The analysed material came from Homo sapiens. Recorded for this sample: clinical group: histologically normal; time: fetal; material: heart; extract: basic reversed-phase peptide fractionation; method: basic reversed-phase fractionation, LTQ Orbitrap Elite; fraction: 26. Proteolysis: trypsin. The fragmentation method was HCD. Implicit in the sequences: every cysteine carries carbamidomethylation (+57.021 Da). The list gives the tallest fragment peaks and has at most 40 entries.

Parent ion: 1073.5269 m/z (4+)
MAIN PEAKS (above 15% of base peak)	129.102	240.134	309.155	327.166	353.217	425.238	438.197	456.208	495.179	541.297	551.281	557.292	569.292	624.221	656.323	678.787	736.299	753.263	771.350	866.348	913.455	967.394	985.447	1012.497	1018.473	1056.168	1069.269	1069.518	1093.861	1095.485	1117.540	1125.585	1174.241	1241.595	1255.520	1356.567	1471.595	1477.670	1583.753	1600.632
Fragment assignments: 495.18 (y_3), 624.22 (y_4), 753.26 (y_5), 866.35 (y_6), 967.39 (y_7), 1095.49 (y_8), 1255.52 (y_9), 1356.57 (y_10), 678.79 (y_10 2+), 1471.60 (y_11), 736.30 (y_11 2+), 1600.63 (y_12), 1477.67 (y_25 2+), 985.45 (y_25 3+), 1018.47 (y_26 3+), 1583.75 (y_27 2+), 1056.17 (y_27 3+), 1093.86 (y_28 3+), 1117.54 (y_29 3+), 1174.24 (y_31 3+), 1241.60 (y_33 3+), 240.13 (b_2), 327.17 (b_3), 456.21 (b_4), 569.29 (b_5), 656.32 (b_6), 771.35 (b_7), 1012.50 (b_10), 1125.59 (b_11), 309.16 (b_3-H2O), 438.20 (b_4-H2O), 551.28 (b_5-H2O), 541.30 (a_5), 1069.27 (precursor-NH3 4+), 1069.52 (precursor-NH3 4+ isotope)
Suggested sequence: [Gln->pyro-Glu]-QKSELSDGIAILVGSNDRVQGVISQLEDTCKTIEECCR
Match confidence: firm
Modifications: cyclisation to pyroglutamate on the N-terminus | Formula: C176H296N52O66S3 | Explained intensity: 90% | Cleavages seen: 21 of 37 | Protein's organism: Homo sapiens | Observed mass: 4290.078 Da | Order not shown by the fragments: Q1-K2, G8-I9, G14-L26, C36-R38